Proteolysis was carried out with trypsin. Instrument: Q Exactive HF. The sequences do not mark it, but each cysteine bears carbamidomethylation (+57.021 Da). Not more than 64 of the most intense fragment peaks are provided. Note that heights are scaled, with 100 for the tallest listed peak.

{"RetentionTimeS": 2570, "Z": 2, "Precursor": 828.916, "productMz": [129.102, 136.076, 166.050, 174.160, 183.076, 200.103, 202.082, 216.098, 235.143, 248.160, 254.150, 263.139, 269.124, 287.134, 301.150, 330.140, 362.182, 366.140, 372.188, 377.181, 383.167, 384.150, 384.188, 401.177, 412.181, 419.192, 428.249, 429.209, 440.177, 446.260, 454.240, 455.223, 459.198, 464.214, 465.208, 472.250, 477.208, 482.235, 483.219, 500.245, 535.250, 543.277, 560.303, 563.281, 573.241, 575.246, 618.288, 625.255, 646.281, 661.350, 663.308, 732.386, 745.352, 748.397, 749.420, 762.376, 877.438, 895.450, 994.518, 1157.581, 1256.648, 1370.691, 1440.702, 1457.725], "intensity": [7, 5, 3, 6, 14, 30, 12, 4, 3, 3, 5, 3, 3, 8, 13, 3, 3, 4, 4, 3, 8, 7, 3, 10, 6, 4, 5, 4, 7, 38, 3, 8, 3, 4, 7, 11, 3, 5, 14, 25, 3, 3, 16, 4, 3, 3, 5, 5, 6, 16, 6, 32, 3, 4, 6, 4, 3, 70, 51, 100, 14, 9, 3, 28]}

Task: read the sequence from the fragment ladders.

Neutral precursor mass: 1655.817 Da, from m/z 828.916 at charge 2+.

y series | from C-terminus | start H2O + H+ (19.018):
y2 248.160: +229.142 = a gap that could be K + T
y4 446.260: +198.100 = a gap that could be P + T
y5 560.303: +114.043 = N
y6 661.350: +101.047 = T
y7 732.386: +71.036 = A
y8 895.450: +163.064 = Y
y9 994.518: +99.068 = V
y10 1157.581: +163.063 = Y
y11 1256.648: +99.067 = V
y12 1370.691: +114.043 = N
y13 1457.725: +87.034 = S
Subtract the last y ion from the whole peptide (MH+): 199.10 = a gap that could be A + Q

b series (read from the N-terminus; start 1.007, a proton):
b2 200.103: +199.096 = a gap that could be A + Q
b3 287.134: +87.031 = S
b4 401.177: +114.043 = N
b5 500.245: +99.068 = V
b6 663.308: +163.063 = Y
b7 762.376: +99.068 = V

These steps get as far as [gap 199.096]SNVYVYATN[gap 198.100][gap 229.142], leaving the gaps open.

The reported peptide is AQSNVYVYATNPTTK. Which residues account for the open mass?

The gap of 199.096 is AQ, calculated 199.096.
The gap of 198.100 is PT, calculated 198.100.
The gap of 229.142 is TK, calculated 229.143.
Peptide mass: 1655.816 Da (calculated).

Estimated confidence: almost certain
What each peak is:
* 129.102 = y1-H2O+
* 136.076 = imm Y
* 183.076 = b2-NH3+
* 200.103 = b2+
* 202.082 = int(SN)
* 216.098 = int(QS)
* 235.143 = int(VY-CO)
* 248.160 = y2+
* 263.139 = int(VY)
* 269.124 = b3-H2O+
* 287.134 = b3+
* 301.150 = int(SNV)
* 330.140 = int(QSN)
* 377.181 = int(NVY)
* 383.167 = b4-H2O+
* 384.150 = b4-NH3+
* 384.188 = int(ATNP)
* 401.177 = b4+
* 428.249 = y4-H2O+
* 429.209 = int(QSNV)
* 446.260 = y4+
* 464.214 = int(SNVY)
* 472.250 = a5+
* 482.235 = b5-H2O+
* 483.219 = b5-NH3+
* 500.245 = b5+
* 543.277 = y5-NH3+
* 560.303 = y5+
* 646.281 = b6-NH3+
* 661.350 = y6+
* 663.308 = b6+
* 732.386 = y7+
* 745.352 = b7-NH3+
* 762.376 = b7+
* 877.438 = y8-H2O+
* 895.450 = y8+
* 994.518 = y9+
* 1157.581 = y10+
* 1256.648 = y11+
* 1370.691 = y12+
* 1440.702 = y13-NH3+
* 1457.725 = y13+